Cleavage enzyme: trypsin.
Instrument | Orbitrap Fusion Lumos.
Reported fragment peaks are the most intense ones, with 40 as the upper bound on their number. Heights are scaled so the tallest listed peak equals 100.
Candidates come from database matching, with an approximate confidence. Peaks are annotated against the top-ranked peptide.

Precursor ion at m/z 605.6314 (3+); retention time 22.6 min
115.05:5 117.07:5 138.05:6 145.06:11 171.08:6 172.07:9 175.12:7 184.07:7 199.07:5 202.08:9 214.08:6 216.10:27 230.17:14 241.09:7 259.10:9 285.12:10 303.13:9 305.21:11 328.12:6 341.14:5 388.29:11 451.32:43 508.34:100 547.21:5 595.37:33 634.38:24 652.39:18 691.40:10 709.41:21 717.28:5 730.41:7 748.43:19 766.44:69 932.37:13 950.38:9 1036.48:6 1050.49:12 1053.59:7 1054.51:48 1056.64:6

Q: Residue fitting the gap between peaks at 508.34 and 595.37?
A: Peak-to-peak difference 87.03; matches serine (S), residue mass 87.03.

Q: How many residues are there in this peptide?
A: Number of residues: 18.

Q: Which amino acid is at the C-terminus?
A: Residue: lysine (K).

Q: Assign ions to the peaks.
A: internal GG 115.05, internal GS-CO 117.07, internal GS 145.06, internal GN 172.07, internal NS-H2O 184.07, b2-NH3 199.07, internal NS 202.08, b2 216.10, internal SGN-H2O 241.09, internal SGN 259.10, b3-H2O 285.12, b3 303.13, tag ion 305.21, y1 451.32, y2 508.34, y3 595.37, y4-H2O 634.38, y4 652.39, y5-H2O 691.40, y5 709.41, y6-H2O 748.43, y6 766.44, b11-H2O 932.37, b11 950.38

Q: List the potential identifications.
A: TNSTGGSSGNSVGGGSGK(+304.21)
Reliability: 99%
Not ruled out: none

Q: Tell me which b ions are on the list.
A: b2, b3 and b11.

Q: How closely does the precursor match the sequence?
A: m/z calculated: 605.6315. Resulting error: -0.2 ppm.

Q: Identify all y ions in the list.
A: y1, y2, y3, y4, y5 and y6.

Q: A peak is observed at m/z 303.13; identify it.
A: What appears at m/z 303.13 is b3, namely the first 3 residues (TNS), charge 1+.